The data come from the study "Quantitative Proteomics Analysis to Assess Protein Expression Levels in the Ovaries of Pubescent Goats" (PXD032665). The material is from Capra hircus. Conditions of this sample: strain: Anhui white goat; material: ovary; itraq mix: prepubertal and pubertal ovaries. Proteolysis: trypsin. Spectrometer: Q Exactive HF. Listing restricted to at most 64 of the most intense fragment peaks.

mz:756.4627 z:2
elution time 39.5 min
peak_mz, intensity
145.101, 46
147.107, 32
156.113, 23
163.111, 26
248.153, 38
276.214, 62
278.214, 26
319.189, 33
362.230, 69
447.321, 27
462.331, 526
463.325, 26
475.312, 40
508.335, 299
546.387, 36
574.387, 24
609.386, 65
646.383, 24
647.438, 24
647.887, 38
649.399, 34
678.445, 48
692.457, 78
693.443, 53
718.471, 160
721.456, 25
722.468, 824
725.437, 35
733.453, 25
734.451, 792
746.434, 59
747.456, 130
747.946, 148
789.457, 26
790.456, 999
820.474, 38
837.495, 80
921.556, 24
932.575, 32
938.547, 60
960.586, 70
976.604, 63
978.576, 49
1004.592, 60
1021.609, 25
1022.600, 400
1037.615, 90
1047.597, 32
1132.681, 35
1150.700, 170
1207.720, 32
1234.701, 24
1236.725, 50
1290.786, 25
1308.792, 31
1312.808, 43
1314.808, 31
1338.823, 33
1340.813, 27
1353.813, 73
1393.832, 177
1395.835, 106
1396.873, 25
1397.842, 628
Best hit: (itraq8)-TVDLGLTGK(itraq8) [fair, 75%]
What each peak is: 508.335 y2 +GK(itraq8) | 609.386 y3 +T | 722.468 y4 +L | 790.456 b5 | 1004.592 b7 +LT | 747.456 precursor-H2O(2+) | 747.946 precursor-NH3(2+)